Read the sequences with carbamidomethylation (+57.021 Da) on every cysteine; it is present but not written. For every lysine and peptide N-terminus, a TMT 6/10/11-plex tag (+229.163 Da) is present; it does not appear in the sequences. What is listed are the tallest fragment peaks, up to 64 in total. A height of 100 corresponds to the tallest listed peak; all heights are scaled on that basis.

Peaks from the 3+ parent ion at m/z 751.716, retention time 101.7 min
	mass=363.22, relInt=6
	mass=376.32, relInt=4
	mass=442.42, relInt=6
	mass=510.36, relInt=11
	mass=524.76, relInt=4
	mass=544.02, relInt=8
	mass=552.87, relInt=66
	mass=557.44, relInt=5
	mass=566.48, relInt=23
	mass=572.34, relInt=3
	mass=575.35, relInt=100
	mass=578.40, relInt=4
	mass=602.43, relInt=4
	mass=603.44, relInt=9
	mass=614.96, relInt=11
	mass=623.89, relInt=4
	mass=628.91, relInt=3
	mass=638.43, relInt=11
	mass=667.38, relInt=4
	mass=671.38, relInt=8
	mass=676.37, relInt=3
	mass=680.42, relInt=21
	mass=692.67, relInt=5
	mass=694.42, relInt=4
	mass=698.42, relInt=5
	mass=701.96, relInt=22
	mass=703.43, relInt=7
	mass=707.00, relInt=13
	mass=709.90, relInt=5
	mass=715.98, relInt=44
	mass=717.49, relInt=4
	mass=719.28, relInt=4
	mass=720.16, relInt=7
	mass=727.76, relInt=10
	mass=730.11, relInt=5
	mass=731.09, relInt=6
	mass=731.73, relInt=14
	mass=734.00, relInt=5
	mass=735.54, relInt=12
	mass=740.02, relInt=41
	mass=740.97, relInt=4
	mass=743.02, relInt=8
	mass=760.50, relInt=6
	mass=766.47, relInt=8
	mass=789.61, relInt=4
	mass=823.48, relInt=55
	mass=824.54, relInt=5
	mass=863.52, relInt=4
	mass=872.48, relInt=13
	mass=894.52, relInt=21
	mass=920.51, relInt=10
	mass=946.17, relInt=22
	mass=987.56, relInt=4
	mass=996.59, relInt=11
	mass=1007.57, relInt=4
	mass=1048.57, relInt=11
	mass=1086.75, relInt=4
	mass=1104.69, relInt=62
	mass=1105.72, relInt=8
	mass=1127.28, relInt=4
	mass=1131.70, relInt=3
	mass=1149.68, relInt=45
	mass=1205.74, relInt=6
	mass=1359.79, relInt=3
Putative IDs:
  LVCTGCQTPLAGQQFTSR 99%
Mods: only the fixed ones | Share of listed intensity explained: 75% | Backbone bonds with an ion: 15 of 17 | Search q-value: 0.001 | Source protein: Four and a half LIM domains protein 3 (FHL3, Q13643) | Specificity: one end was not made by the enzyme | Order not shown by the fragments: L1-V2, S17-R18
Assigned peaks:
	mass=363.22, relInt=6, annotation=y3+
	mass=376.32, relInt=4, annotation=unknown
	mass=442.42, relInt=6, annotation=b2+
	mass=510.36, relInt=11, annotation=y4+
	mass=524.76, relInt=4, annotation=unknown
	mass=544.02, relInt=8, annotation=unknown
	mass=552.87, relInt=66, annotation=y10++
	mass=557.44, relInt=5, annotation=unknown
	mass=566.48, relInt=23, annotation=unknown
	mass=572.34, relInt=3, annotation=unknown
	mass=575.35, relInt=100, annotation=b8++
	mass=578.40, relInt=4, annotation=unknown
	mass=602.43, relInt=4, annotation=b3+
	mass=603.44, relInt=9, annotation=y11++
	mass=614.96, relInt=11, annotation=b9-H2O++
	mass=623.89, relInt=4, annotation=b9++
	mass=628.91, relInt=3, annotation=unknown
	mass=638.43, relInt=11, annotation=y5+
	mass=667.38, relInt=4, annotation=y12++
	mass=671.38, relInt=8, annotation=b10-H2O++
	mass=676.37, relInt=3, annotation=unknown
	mass=680.42, relInt=21, annotation=b10++
	mass=692.67, relInt=5, annotation=unknown
	mass=694.42, relInt=4, annotation=unknown
	mass=698.42, relInt=5, annotation=unknown
	mass=701.96, relInt=22, annotation=unknown
	mass=703.43, relInt=7, annotation=b4+
	mass=707.00, relInt=13, annotation=b11-H2O++
	mass=709.90, relInt=5, annotation=unknown
	mass=715.98, relInt=44, annotation=b11++
	mass=717.49, relInt=4, annotation=unknown
	mass=719.28, relInt=4, annotation=unknown
	mass=720.16, relInt=7, annotation=unknown
	mass=727.76, relInt=10, annotation=unknown
	mass=730.11, relInt=5, annotation=unknown
	mass=731.09, relInt=6, annotation=unknown
	mass=731.73, relInt=14, annotation=unknown
	mass=734.00, relInt=5, annotation=unknown
	mass=735.54, relInt=12, annotation=b12-H2O++
	mass=740.02, relInt=41, annotation=unknown
	mass=740.97, relInt=4, annotation=unknown
	mass=743.02, relInt=8, annotation=unknown
	mass=760.50, relInt=6, annotation=b5+
	mass=766.47, relInt=8, annotation=y6+
	mass=789.61, relInt=4, annotation=unknown
	mass=823.48, relInt=55, annotation=y7+
	mass=824.54, relInt=5, annotation=y7+ isotope
	mass=863.52, relInt=4, annotation=b14-H2O++
	mass=872.48, relInt=13, annotation=b14++
	mass=894.52, relInt=21, annotation=y8+
	mass=920.51, relInt=10, annotation=b6+
	mass=946.17, relInt=22, annotation=b15++
	mass=987.56, relInt=4, annotation=b16-H2O++
	mass=996.59, relInt=11, annotation=b16++
	mass=1007.57, relInt=4, annotation=y9+
	mass=1048.57, relInt=11, annotation=b7+
	mass=1086.75, relInt=4, annotation=unknown
	mass=1104.69, relInt=62, annotation=y10+
	mass=1105.72, relInt=8, annotation=y10+ isotope
	mass=1127.28, relInt=4, annotation=unknown
	mass=1131.70, relInt=3, annotation=b8-H2O+
	mass=1149.68, relInt=45, annotation=b8+
	mass=1205.74, relInt=6, annotation=y11+
	mass=1359.79, relInt=3, annotation=b10+

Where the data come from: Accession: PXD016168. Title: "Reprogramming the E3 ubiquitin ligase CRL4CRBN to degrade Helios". Sample origin: Homo sapiens. Sample conditions: run type: fraction series; strain: Jurkat; material: cells; health: T-cell acute lymphoblastic leukemia cell line; time: 4 hours; tmt channels: vehicle (DMSO) x3, ALV1 1 µM, ALV2 1 µM; fraction: 12. Protease: trypsin. The fragmentation method was CID, and the measurements were made on Orbitrap Fusion Lumos. Fragments were measured at unit resolution, so match them within 0.5 m/z.